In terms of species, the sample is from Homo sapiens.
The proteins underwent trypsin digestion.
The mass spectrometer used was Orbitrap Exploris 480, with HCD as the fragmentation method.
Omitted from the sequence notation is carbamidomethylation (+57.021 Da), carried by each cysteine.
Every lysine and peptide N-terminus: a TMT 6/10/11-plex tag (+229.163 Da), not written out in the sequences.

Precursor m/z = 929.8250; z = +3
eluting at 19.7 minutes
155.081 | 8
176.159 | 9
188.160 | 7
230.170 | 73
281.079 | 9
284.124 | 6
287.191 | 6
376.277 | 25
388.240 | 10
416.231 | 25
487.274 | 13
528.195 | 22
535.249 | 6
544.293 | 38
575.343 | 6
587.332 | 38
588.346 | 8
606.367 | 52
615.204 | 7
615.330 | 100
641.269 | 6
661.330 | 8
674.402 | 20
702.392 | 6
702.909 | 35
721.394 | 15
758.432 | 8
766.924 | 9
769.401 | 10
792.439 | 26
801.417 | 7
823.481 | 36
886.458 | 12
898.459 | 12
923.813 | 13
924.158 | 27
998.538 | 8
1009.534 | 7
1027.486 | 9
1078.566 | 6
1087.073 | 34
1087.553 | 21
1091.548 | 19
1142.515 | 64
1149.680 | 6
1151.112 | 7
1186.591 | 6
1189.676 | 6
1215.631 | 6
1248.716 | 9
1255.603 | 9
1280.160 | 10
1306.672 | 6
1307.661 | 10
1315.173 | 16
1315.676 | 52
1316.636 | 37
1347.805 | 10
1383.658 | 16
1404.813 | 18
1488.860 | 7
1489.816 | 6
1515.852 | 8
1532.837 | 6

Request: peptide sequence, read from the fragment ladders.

The precursor m/z of 929.8250 at charge 3+ translates to a neutral mass of 2786.453 Da.

y series, C-terminal residue first, counted from water plus a proton (19.018):
y1 376.277: +357.259 = K(+229.16)
y3 606.367: +230.090 = possibly E + T, or M + V (order not shown)
y4 721.394: +115.027 = D
y5 792.439: +71.045 = A
y6 1149.680: +357.241 = K(+229.16)
y 1404.813: +255.133 = a gap, left open
The last y ion falls 1382.65 short of MH+, which corresponds to a gap, left open

The b ladder begins at 1.007 (a proton) and is read from the N-terminus:
b1 287.191: +286.184 = G with the terminal +229.16
b2 416.231: +129.040 = E
b3 487.274: +71.043 = A
b4 544.293: +57.019 = G
b5 615.330: +71.037 = A
b7 769.401: +154.071 = possibly G + P (order not shown)
b8 898.459: +129.058 = E
b9 1027.486: +129.027 = E
b10 1142.515: +115.029 = D
b11 1255.603: +113.088 = L/I
b12 1383.658: +128.055 = Q

Reading, N- to C-terminus: GEAGA<154.071>EEDLQ<255.133>KAD<230.090>K (unresolved stretches are given as masses). Each L may be isoleucine.

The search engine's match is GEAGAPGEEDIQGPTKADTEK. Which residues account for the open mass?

154.071 Da is PG, whose residues add up to 154.074.
255.133 Da is GPT, whose residues add up to 255.122.
230.090 Da is TE, whose residues add up to 230.090.
Peptide mass: 2786.454 Da (calculated).

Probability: 99%
Ion assignments: {"int PG": 155.08, "cleaved tag": 230.17, "int PGE": 284.12, "b(1)": 287.19, "y(1)": 376.28, "a(2)": 388.24, "b(2)": 416.23, "b(3)": 487.27, "int PGEED": 528.20, "b(4)": 544.29, "y(6)^2+": 575.34, "a(5)": 587.33, "y(3)-18": 588.35, "y(3)": 606.37, "b(5)": 615.33, "y(8)^2+": 674.40, "y(9)^2+": 702.91, "y(4)": 721.39, "y(10)-17^2+": 758.43, "y(10)^2+": 766.92, "b(7)": 769.40, "y(5)": 792.44, "y(11)^2+": 823.48, "b(8)": 898.46, "precursor-18^3+": 923.81, "precursor-17^3+": 924.16, "b(16)^2+": 998.54, "b(9)": 1027.49, "y(16)-17^2+": 1078.57, "y(16)^2+": 1087.07, "b(18)^2+": 1091.55, "b(10)": 1142.52, "y(6)": 1149.68, "y(18)^2+": 1151.11, "b(11)": 1255.60, "y(8)": 1347.81, "b(12)": 1383.66, "y(9)": 1404.81, "y(10)-17": 1515.85}